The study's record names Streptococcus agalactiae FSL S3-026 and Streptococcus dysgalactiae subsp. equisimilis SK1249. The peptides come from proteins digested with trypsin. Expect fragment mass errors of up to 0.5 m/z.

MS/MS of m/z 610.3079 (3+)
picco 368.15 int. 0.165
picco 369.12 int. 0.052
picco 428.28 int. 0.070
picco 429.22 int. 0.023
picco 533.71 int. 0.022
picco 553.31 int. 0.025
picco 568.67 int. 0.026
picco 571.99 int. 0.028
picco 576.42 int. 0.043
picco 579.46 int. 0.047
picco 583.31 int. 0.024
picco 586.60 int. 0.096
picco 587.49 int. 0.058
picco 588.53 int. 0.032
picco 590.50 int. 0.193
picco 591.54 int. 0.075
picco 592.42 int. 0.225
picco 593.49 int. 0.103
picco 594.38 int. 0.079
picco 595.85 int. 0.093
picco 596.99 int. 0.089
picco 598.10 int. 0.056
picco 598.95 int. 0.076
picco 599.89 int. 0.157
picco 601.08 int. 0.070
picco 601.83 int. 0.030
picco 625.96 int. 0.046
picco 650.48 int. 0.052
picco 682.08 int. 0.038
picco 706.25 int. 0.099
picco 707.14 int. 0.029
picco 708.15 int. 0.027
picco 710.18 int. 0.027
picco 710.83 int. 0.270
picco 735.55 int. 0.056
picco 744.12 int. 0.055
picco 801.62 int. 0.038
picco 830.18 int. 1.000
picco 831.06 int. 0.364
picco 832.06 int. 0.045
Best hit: AVGDAEDLSHALAFTSPK, probability 0.90
Modifications: none
Elemental formula: C80H125N21O28
Matched intensity: 38%
Bonds covered: 7 of 17
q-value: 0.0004
Residues whose order the peaks leave open: A1-V2, A5-D7, L8-A11, F14-K18
Peak labels:
- 579.46: y5+
- 650.48: y6+
- 586.60: y11++
- 744.12: y14++
- 801.62: y15++
- 830.18: y16++
- 533.71: b11++
- 590.50: b12++
- 625.96: b13++